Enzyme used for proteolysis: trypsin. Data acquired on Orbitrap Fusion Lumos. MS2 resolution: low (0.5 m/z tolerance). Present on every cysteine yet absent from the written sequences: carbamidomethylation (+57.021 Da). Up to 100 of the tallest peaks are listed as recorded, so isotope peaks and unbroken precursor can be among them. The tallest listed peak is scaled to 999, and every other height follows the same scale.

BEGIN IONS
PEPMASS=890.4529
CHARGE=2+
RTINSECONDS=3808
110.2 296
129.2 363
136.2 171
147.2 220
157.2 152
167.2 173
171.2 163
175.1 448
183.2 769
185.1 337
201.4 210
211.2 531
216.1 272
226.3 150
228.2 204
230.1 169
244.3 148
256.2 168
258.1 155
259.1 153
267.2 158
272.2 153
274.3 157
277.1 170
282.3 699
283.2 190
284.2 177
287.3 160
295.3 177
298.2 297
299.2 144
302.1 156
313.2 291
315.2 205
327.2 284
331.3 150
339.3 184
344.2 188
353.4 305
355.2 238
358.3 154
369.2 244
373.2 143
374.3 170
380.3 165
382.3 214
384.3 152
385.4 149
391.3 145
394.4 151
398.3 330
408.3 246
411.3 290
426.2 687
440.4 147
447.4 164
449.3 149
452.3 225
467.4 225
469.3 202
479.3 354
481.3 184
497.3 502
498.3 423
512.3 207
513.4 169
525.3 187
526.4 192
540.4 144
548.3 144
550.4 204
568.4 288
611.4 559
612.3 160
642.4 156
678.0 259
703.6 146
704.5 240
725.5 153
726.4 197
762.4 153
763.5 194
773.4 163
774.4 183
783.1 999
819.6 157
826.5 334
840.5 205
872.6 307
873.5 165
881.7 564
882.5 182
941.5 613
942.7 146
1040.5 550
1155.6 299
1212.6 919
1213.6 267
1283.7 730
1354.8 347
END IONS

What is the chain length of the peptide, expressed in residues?
Residue count: 18.

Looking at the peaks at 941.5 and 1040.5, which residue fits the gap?
Measured gap 99.0 versus residue mass 99.1: a match to valine (V).

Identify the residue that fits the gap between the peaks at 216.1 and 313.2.
The gap amounts to 97.1; the matching residue is proline (P) at residue mass 97.1.

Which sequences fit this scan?
GASPLAAGDVTNDLSHVR
Probability: 99%
Alternatives: n/a

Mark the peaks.
175.1  y1 +R
274.3  y2 +V
411.3  y3 +H
611.4  y5 +LS
726.4  y6 +D
840.5  y7 +N
941.5  y8 +T
1040.5  y9 +V
1155.6  y10 +D
1212.6  y11 +G
1283.7  y12 +A
642.4  y12++
1354.8  y13 +A
678.0  y13++
783.1  y15++ +PL
826.5  y16++ +S
129.2  b2 +GA
216.1  b3 +S
313.2  b4 +P
426.2  b5 +L
497.3  b6 +A
568.4  b7 +A
157.2  y1-H2O
256.2  y2-H2O
481.3  y4-NH3
295.3  b4-H2O
408.3  b5-H2O
479.3  b6-H2O
550.4  b7-H2O
398.3  a5
469.3  a6
540.4  a7
881.7  precursor-H2O++
110.2  Imm-H
612.3  y5 13C
942.7  y8 13C
1213.6  y11 13C

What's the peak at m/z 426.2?
Identity of m/z 426.2: b5 - the first 5 residues (GASPL), charge 1+.